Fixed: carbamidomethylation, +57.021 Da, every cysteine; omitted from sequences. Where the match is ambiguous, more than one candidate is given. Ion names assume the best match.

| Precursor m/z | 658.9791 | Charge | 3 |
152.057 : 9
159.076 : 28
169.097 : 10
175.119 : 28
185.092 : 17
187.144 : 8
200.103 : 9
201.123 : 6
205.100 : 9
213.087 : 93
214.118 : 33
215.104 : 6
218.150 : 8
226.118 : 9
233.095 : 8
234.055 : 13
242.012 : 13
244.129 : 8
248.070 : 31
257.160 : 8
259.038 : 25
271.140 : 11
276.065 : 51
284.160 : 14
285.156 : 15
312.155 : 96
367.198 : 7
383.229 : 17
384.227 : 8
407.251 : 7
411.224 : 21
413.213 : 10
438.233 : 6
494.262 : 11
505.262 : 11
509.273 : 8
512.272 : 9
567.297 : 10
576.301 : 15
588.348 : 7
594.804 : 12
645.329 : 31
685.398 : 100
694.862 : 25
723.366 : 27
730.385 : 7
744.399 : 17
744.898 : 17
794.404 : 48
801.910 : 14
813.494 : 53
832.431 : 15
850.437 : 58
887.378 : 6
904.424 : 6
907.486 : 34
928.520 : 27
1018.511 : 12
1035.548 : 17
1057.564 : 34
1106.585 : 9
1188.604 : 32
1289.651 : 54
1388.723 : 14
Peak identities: 175.12 is y1+, 588.35 is y5+, 685.40 is y6+, 813.49 is y7+, 407.25 is y7++, 928.52 is y8+, 1057.56 is y9+, 1188.60 is y10+, 594.80 is y10++, 1289.65 is y11+, 645.33 is y11++, 1388.72 is y12+, 694.86 is y12++, 744.40 is y13++, 801.91 is y14++, 850.44 is y15++, 567.30 is y15+++, 276.07 is b2+, 257.16 is y2-NH3+, 248.07 is a2+, 185.09 is PS internal, 201.12 is VT internal, 205.10 is TM-CO internal, 213.09 is PD internal, 215.10 is DV internal, 233.10 is TM internal, 244.13 is DK internal, 312.16 is PDV internal, 411.22 is PDVV internal, 512.27 is PDVVT internal, 744.90 is y13++ isotope
Plausible peptides: {"DCPDVVTMEDKPSQVVR": 0.99}
Explained intensity: 65%; Bond coverage: 12 of 16; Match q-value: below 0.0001; Source protein: Phosphate acyltransferase (plsX, Q5LQJ6); Measured neutral mass: 1973.915 Da; Residues whose order the peaks leave open: D1-C2, S13-V16

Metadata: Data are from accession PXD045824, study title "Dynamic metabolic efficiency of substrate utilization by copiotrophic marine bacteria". The study covers Alteromonas macleodii and Ruegeria pomeroyi DSS-3. Conditions of this sample: strain: DSS-3; material: cells; medium: glucose + acetate. Proteolysis: trypsin. For these measurements the instrument was Orbitrap Fusion.